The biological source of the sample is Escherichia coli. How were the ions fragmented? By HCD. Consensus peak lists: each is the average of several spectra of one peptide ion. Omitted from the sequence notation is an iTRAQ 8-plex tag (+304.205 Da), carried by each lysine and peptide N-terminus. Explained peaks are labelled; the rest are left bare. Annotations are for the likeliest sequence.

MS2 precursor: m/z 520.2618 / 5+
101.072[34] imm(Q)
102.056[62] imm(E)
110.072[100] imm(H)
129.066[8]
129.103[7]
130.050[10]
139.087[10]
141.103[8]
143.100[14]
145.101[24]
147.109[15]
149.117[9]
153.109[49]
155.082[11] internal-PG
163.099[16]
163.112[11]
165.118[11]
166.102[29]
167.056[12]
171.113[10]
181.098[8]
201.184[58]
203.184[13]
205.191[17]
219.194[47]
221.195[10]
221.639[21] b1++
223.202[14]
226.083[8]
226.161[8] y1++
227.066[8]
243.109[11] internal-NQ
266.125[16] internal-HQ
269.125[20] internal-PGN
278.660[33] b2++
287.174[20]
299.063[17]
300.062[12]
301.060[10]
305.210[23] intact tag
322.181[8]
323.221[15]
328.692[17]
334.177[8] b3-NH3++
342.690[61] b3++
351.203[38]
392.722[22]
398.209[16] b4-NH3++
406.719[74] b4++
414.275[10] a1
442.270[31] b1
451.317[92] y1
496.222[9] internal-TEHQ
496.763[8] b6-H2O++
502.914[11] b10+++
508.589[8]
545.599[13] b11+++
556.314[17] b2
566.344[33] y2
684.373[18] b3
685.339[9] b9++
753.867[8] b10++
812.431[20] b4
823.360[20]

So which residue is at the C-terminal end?
K, lysine.

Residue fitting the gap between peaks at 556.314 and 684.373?
The two peaks differ by 128.059; this matches glutamine (Q), residue mass 128.059.

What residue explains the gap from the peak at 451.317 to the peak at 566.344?
The step is 115.027; aspartate (D) has residue mass 115.027 and matches it.

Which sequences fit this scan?
HNQQPTETEHQPGNEDK - 0.99

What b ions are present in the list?
b1, b2, b3, b4, b9, b10 and b11.